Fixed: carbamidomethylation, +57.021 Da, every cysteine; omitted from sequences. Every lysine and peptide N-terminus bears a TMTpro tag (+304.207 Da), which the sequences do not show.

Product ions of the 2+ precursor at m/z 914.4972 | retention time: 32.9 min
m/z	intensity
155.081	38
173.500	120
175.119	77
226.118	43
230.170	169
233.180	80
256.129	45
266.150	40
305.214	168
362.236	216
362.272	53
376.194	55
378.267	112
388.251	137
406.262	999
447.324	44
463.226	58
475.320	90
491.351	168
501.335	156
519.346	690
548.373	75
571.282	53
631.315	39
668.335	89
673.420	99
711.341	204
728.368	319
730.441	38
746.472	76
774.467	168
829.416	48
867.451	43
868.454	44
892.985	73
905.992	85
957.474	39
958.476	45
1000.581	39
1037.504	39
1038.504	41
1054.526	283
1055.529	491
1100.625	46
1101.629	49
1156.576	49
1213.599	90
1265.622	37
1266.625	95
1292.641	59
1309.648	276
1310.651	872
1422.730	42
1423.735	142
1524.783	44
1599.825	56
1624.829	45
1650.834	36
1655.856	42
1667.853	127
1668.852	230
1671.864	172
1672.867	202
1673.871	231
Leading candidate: TLPGTPGATPPASGGSR
Probability: 99%
PTMs: only the fixed ones
Theoretical neutral mass: 1826.9811 Da
Mass error: -0.7 ppm
Intensity explained: 51%
Backbone bonds with an ion: 11 of 16
Order not fixed by the main ion series: P3-G4, G7-A8, P11-A12, G14-S16
Peak identities: {"155.081": "internal PG", "175.119": "y1", "226.118": "internal PGA", "256.129": "internal PGT", "266.150": "internal PPA", "305.214": "intact tag", "376.194": "y4", "378.267": "a1", "406.262": "b1", "463.226": "y5", "491.351": "a2", "501.335": "b2-H2O", "519.346": "b2", "631.315": "y7", "673.420": "b4", "711.341": "y8-NH3", "728.368": "y8", "746.472": "a5", "774.467": "b5", "829.416": "y9", "905.992": "p-NH3 2+", "957.474": "y11", "958.476": "y11 M+1", "1037.504": "y12-NH3", "1038.504": "y12-NH3 M+1", "1054.526": "y12", "1100.625": "b9", "1101.629": "b9 M+1", "1309.648": "y15", "1422.730": "y16"}

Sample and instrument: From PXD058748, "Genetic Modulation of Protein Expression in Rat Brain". The analysed material came from Rattus norvegicus. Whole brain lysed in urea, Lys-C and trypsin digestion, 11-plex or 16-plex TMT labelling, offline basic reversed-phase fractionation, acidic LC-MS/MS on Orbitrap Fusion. The proteins were cleaved with trypsin. Measured on Orbitrap Fusion (HCD).